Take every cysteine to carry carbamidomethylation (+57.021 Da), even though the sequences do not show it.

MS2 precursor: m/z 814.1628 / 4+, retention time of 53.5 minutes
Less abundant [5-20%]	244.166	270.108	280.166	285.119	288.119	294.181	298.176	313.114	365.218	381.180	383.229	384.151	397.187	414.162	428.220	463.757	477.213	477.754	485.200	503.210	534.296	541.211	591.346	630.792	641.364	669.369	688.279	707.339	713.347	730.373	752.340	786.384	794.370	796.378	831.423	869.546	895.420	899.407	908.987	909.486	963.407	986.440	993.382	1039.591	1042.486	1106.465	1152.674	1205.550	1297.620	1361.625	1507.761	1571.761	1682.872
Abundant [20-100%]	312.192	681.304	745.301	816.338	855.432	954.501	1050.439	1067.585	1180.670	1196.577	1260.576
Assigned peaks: 270.108 (SEA-H2O internal); 280.166 (PLS-H2O internal); 288.119 (SEA internal); 294.181 (PIT-H2O internal); 298.176 (PLS internal); 312.192 (PIT internal); 381.180 (y3); 383.229 (APIT internal); 428.220 (b8++); 477.213 (y4-CH4SO); 477.754 (b9++); 534.296 (b10++); 541.211 (y4); 630.792 (y11++); 641.364 (b12++); 669.369 (b6); 681.304 (y6-CH4SO); 688.279 (y5); 745.301 (y6); 752.340 (y7-CH4SO); 786.384 (y14++); 816.338 (y7); 855.432 (b8); 899.407 (y8-CH4SO); 954.501 (b9); 963.407 (y8); 986.440 (y9-CH4SO); 1039.591 (a10); 1050.439 (y9); 1067.585 (b10); 1152.674 (a11); 1180.670 (b11); 1196.577 (y11-CH4SO); 1260.576 (y11); 1297.620 (y12-CH4SO); 1361.625 (y12); 1507.761 (y14-CH4SO); 1571.761 (y14); 1682.872 (b17)
Likeliest peptide: VIQRGDADVIITGGSEAPITPLSFAGFCSM[Oxidation]K, 0.99
Elemental formula: C142H229N37O46S2 | Theoretical neutral mass: 3252.6159 Da | Error: +1.9 ppm | Explained intensity: 78% | Bonds covered: 16 of 30 | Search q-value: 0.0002 | Precursor neutral mass: 3252.622 Da | Residues the ladder does not order: V1-D6, A7-D8, G13-A17, P18-I19, P21-L22, S29-K31

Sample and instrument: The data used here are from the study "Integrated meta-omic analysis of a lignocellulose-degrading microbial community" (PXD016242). Proteolytic enzyme: trypsin. Spectra were recorded on Q Exactive using HCD fragmentation.